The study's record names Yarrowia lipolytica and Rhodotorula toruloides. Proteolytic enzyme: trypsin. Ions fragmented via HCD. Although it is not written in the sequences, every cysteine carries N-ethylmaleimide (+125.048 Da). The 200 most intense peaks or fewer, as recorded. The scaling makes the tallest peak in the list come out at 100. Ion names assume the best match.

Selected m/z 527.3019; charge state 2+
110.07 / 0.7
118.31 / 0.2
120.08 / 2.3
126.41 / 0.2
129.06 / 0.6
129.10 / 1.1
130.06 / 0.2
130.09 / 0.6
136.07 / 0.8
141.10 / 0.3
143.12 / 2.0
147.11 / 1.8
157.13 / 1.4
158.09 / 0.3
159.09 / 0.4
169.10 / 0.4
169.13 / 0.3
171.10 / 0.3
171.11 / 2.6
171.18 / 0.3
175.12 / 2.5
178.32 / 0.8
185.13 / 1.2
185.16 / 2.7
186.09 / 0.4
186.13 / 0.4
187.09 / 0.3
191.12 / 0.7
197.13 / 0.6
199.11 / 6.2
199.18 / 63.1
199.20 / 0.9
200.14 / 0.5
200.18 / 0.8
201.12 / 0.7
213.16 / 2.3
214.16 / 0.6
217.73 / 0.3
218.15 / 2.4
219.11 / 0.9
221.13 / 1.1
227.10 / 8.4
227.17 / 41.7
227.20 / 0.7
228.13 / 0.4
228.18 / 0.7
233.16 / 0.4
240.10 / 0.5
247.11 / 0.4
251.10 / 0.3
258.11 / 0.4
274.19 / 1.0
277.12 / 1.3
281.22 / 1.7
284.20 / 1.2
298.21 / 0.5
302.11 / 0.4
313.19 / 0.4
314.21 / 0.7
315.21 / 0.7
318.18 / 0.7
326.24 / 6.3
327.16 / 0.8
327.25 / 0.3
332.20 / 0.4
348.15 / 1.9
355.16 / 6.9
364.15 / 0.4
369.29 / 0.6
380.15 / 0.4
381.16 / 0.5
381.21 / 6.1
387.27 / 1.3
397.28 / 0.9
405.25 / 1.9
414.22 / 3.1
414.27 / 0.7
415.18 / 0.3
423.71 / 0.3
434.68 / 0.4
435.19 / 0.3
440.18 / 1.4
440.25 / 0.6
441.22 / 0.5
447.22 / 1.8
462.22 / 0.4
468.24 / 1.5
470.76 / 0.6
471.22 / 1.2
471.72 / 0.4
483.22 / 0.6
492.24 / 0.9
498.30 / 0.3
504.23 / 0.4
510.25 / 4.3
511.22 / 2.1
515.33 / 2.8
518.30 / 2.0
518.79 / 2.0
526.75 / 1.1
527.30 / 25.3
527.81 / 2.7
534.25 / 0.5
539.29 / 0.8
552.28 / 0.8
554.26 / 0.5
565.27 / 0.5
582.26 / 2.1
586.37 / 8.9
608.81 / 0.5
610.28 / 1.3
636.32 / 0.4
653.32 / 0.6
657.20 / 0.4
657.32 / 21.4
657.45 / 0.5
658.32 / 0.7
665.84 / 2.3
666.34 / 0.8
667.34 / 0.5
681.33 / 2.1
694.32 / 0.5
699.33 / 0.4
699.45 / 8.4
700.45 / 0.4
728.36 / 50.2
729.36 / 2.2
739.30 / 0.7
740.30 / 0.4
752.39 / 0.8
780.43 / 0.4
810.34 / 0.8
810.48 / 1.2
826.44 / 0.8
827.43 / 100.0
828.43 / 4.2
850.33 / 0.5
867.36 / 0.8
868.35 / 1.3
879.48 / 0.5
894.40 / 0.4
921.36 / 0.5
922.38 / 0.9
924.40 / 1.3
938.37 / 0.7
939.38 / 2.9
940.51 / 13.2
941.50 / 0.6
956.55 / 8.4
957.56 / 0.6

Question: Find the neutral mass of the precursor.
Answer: Neutral mass = 2 × (m/z − 1.00728) = 1052.589 Da.

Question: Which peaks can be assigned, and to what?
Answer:
mz,ion
147.11,y1
218.15,y2
381.21,y3
510.25,y4
657.32,y5
728.36,y6
827.43,y7
414.22,y7²⁺
940.51,y8
470.76,y8²⁺
227.17,b2
326.24,b3
397.28,b4
129.10,y1-H2O
130.09,y1-NH3
200.14,y2-H2O
201.12,y2-NH3
492.24,y4-H2O
199.18,a2
369.29,a4
518.30,p-H2O²⁺
518.79,p-NH3²⁺
527.30,p²⁺
143.12,int. VA-CO
171.11,int. VA
185.16,int. LV-CO
191.12,int. AF-CO
213.16,int. LV
219.11,int. AF
277.12,int. FE
284.20,int. LVA
318.18,int. VAF
348.15,int. AFE
364.15,int. EYA
440.18,int. FEY
447.22,int. VAFE
511.22,int. AFEY
120.08,imm(F)
136.07,imm(Y)
200.18,a2 M+1
228.18,b2 M+1
327.25,b3 M+1
527.81,p²⁺ M+1
658.32,y5 M+1
729.36,y6 M+1
828.43,y7 M+1

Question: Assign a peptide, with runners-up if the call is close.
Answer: LLVAFEYAK (secure)

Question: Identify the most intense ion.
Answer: The ion at m/z 827.43 is y7, corresponding to the last 7 residues (VAFEYAK), charge 1+.

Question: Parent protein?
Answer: CPSF A subunit region-domain containing protein (FGENESH: predicted gene_6.2, A0A0K3CBU2, Rhodotorula toruloides), residues 108 to 116; number of other genes with the same peptide: 1.

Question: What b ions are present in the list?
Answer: b2, b3 and b4.

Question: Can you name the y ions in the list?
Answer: y1, y2, y3, y4, y5, y6, y7 and y8.